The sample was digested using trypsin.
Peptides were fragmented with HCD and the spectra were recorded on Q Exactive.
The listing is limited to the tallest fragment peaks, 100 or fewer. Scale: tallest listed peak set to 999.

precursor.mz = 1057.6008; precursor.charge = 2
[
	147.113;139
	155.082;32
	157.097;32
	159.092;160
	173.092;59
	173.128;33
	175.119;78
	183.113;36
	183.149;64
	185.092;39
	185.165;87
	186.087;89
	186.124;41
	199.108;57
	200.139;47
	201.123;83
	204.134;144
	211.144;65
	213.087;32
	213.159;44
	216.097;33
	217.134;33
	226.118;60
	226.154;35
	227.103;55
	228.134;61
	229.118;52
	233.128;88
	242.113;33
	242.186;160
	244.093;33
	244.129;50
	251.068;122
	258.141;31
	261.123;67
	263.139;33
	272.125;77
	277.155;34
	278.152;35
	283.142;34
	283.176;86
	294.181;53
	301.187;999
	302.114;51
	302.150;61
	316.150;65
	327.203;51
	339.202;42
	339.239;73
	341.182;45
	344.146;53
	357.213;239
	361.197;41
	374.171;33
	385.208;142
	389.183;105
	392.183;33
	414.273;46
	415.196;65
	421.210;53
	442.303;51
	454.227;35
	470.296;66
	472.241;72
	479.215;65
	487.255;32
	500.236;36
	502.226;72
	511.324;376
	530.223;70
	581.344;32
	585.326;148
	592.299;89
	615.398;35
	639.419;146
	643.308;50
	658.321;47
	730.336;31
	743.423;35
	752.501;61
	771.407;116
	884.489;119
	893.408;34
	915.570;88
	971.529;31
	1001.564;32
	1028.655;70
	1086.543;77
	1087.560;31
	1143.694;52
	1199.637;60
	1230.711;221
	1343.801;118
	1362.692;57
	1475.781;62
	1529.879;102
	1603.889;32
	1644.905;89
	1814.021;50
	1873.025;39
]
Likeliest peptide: IKDIDWLSDIYLKPLPGK
Match confidence: tentative
Lower-ranked matches: LKDIDWLSDIYLKPLPGK [tentative]
Mass alone cannot separate the I and L versions.
Precursor neutral mass: 2113.187 Da
Annotated peaks (first sequence):
y3	301.187
y5	511.324
b3	357.213
y11	1230.711
b2	242.186
Imm-W	159.092
b5	585.326
y6	639.419
y2	204.134
y1	147.113
b7	884.489
y12	1343.801
b6	771.407
y13	1529.879
y14	1644.905
y8	915.570
y3-H2O	283.176
internal LS	201.123
b9	1086.543
internal LKP	339.239
internal KDID	472.241
y9	1028.655
internal DIDW	530.223
b4	470.296
internal PL	211.144
internal LSD	316.150
internal IDW	415.196
internal SDIY	479.215
internal PL-CO	183.149
b12	1475.781
y7	752.501
b10	1199.637
b11	1362.692
internal DID	344.146
internal DI	229.118
y10	1143.694
internal DW	302.114
a4	442.303
internal KD	244.129
b15	1814.021
y4	414.273
b3-H2O	339.202
y2-H2O	186.124
y16	1873.025
internal LS-H2O	183.113
internal KP	226.154
internal IY	277.155
internal LS-CO	173.128
internal DIY	392.183
b13	1603.889
internal PG	155.082
b8	971.529